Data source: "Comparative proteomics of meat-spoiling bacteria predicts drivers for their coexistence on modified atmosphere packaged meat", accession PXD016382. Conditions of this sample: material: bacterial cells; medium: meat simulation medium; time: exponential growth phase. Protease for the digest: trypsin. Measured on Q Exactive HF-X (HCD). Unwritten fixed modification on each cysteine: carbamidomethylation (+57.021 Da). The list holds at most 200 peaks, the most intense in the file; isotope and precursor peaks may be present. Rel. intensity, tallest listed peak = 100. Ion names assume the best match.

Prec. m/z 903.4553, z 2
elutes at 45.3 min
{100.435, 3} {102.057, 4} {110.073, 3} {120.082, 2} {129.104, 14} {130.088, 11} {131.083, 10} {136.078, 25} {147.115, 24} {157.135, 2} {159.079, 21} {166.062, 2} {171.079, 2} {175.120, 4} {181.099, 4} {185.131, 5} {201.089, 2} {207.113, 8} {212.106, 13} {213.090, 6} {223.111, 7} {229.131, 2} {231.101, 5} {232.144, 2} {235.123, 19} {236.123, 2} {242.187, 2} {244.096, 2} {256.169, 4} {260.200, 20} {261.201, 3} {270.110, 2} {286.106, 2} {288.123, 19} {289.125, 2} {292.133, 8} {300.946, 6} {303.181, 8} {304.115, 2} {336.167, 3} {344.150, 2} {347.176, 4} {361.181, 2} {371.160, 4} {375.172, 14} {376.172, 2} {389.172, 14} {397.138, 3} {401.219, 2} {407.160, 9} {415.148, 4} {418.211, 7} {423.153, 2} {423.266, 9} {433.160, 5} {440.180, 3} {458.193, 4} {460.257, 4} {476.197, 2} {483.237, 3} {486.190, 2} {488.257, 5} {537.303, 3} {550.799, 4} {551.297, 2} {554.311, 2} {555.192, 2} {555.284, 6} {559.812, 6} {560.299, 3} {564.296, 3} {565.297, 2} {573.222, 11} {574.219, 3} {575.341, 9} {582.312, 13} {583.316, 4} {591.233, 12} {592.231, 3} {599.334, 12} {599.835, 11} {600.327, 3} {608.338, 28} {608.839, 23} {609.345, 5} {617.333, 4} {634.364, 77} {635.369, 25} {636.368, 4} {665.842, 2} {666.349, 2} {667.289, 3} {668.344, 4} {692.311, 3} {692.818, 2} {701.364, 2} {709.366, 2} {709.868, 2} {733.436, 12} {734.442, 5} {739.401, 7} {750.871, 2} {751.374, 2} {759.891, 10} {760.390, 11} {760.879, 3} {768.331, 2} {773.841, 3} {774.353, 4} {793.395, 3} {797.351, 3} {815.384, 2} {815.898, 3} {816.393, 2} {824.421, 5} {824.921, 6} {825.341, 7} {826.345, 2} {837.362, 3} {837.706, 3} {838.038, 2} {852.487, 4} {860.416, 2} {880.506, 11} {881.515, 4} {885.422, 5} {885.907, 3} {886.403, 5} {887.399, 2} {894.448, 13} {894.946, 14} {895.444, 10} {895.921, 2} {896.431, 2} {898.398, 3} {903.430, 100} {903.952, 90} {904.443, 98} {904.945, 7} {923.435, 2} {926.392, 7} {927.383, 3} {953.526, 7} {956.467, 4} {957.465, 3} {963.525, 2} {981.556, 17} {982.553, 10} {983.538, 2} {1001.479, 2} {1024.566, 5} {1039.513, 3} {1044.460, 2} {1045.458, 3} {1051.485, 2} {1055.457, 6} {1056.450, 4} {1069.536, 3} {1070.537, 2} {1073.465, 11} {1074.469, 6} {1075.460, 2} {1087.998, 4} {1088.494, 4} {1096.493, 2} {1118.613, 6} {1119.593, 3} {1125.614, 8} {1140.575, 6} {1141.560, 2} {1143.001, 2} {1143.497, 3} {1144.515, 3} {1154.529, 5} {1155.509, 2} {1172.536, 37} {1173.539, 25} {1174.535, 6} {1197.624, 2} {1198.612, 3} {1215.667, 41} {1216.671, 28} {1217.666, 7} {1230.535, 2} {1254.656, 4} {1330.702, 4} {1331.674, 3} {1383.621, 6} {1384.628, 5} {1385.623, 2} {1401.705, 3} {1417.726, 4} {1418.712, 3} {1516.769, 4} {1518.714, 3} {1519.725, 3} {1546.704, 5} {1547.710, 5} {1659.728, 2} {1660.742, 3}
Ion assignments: 147.115 y1 +K | 260.200 y2 +L | 423.266 y3 +Y | 634.364 y5 +PN | 733.436 y6 +V | 880.506 y7 +F | 981.556 y8 +T | 1118.613 y9 +H | 559.812 y9(2+) | 1215.667 y10 +P | 608.338 y10(2+) | 1330.702 y11 +D | 1417.726 y12 +S | 709.366 y12(2+) | 759.891 y13(2+) +T | 824.421 y14(2+) +E | 159.079 b2 +SA | 288.123 b3 +E | 389.172 b4 +T | 591.233 b6 +SD | 825.341 b8 +PH | 926.392 b9 +T | 1073.465 b10 +F | 1172.536 b11 +V | 1383.621 b13 +PN | 1546.704 b14 +Y | 129.104 y1-H2O | 130.088 y1-NH3 | 242.187 y2-H2O | 617.333 y5-NH3 | 550.799 y9-H2O(2+) | 599.334 y10-H2O(2+) | 815.898 y14-NH3(2+) | 270.110 b3-H2O | 371.160 b4-H2O | 458.193 b5-H2O | 573.222 b6-H2O | 1055.457 b10-H2O | 1154.529 b11-H2O | 131.083 a2 | 797.351 a8 | 898.398 a9 | 1518.714 a14 | 894.448 p-H2O(2+) | 201.089 internal AE | 212.106 internal PN | 213.090 internal DP | 231.101 internal ET | 235.123 internal PH | 375.172 internal PNY | 433.160 internal ETSD | 488.257 internal PNYL | 582.312 internal PHTFV | 102.057 imm E | 110.073 imm H | 120.082 imm F | 136.078 imm Y | 261.201 y2 iso1 | 289.125 b3 iso1 | 376.172 internal PNY iso1 | 551.297 y9-H2O(2+) iso1 | 583.316 internal PHTFV iso1 | 592.231 b6 iso1 | 599.835 y10-H2O(2+) iso1 | 608.839 y10(2+) iso1 | 609.345 y10(2+) iso2 | 635.369 y5 iso1 | 636.368 y5 iso2 | 709.868 y12(2+) iso1 | 734.442 y6 iso1 | 760.390 y13(2+) iso1 | 816.393 y14-NH3(2+) iso1 | 824.921 y14(2+) iso1 | 826.345 b8 iso1 | 881.515 y7 iso1 | 894.946 p-H2O(2+) iso1 | 895.444 p-H2O(2+) iso2 | 982.553 y8 iso1 | 1074.469 b10 iso1 | 1173.539 b11 iso1 | 1174.535 b11 iso2 | 1216.671 y10 iso1 | 1217.666 y10 iso2 | 1384.628 b13 iso1 | 1385.623 b13 iso2 | 1519.725 a14 iso1 | 1547.710 b14 iso1
Suggested sequence: SAETSDPHTFVPNYLK
Est. probability: 0.99
Formula: C81H120N20O27
Precursor mass error: +18.2 ppm
Bonds covered: 13 of 15
Neutral mass: 1804.896 Da
Stretches of unproven order: S1-A2, P12-N13